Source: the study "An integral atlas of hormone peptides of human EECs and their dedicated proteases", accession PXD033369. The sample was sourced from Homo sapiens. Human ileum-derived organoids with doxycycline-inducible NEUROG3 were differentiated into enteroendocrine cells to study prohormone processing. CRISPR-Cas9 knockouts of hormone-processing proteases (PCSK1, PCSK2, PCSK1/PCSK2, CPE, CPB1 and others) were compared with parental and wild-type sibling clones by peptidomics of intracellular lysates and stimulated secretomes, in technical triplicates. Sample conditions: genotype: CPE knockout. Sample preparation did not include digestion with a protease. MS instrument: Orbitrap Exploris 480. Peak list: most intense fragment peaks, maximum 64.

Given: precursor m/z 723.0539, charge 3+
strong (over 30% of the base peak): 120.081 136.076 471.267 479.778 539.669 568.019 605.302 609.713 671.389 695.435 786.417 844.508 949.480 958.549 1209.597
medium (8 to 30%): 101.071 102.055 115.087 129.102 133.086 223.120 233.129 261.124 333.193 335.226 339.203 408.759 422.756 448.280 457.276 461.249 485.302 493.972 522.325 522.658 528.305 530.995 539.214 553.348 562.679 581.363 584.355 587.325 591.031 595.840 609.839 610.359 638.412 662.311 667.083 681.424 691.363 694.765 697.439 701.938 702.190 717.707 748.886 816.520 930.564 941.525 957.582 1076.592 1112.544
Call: KRLGELFNPYYDPLQWK (99%)
Mods: none; Bonds covered: 10 of 16; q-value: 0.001; Measured neutral mass: 2166.140 Da; Residues the ladder does not order: K1-E5, P13-L14, W16-K17
Fragment annotation: y2 (333.193); y3 (461.249); y5 (671.389); y6 (786.417); y7 (949.480); y8 (1112.544); y9 (1209.597); y9^2+ (605.302); b5 (584.355); b6 (697.439); b7 (844.508); b7^2+ (422.756); b8 (958.549); b8^2+ (479.778); b9^2+ (528.305); b10^2+ (609.839); b11^2+ (691.363); b12^2+ (748.886); y1-H2O (129.102); b8-NH3 (941.525); b8-NH3^2+ (471.267); internal PY-CO (233.129); internal PY (261.124); internal PLQ (339.203); internal PYYD (539.214); Q immonium (101.071); E immonium (102.055); F immonium (120.081); Y immonium (136.076)